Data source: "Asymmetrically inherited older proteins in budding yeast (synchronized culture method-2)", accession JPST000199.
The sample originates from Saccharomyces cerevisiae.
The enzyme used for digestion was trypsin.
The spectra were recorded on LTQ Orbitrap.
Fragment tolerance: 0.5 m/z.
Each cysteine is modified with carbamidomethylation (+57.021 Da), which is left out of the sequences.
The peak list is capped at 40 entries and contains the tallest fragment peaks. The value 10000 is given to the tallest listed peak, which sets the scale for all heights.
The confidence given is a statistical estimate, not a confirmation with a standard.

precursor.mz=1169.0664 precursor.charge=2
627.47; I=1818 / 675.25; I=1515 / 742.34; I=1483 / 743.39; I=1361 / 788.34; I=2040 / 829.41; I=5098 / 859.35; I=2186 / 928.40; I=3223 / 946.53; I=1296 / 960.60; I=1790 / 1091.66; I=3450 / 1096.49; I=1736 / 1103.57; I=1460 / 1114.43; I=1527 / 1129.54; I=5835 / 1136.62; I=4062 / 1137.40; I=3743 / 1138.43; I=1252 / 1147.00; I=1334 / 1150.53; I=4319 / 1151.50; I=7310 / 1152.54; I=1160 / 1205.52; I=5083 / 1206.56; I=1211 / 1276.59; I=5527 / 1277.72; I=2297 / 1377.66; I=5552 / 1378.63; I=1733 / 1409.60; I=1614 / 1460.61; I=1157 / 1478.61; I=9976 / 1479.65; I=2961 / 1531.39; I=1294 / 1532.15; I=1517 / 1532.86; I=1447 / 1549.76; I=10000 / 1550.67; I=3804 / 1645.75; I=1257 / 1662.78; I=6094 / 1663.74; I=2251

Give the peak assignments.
{"y(5)": 627.47, "y(6)": 742.34, "y(7)": 829.41, "y(8)": 928.40, "y(9)": 1091.66, "y(10)": 1205.52, "y(11)": 1276.59, "y(12)": 1377.66, "y(13)": 1478.61, "y(14)": 1549.76, "y(15)": 1662.78, "b(6)": 675.25, "b(7)": 788.34, "b(8)": 859.35, "b(9)": 960.60, "b(13)": 1409.60, "y(13)-H2O": 1460.61, "y(15)-NH3": 1645.75, "b(11)-H2O": 1114.43, "y(10) isotope": 1206.56, "y(11) isotope": 1277.72, "y(12) isotope": 1378.63, "y(13) isotope": 1479.65, "y(14) isotope": 1550.67, "y(15) isotope": 1663.74}

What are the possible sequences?
AFIDEVIATTANYVSDEDHVK
Reliability: confident, 99%

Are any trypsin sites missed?
None present.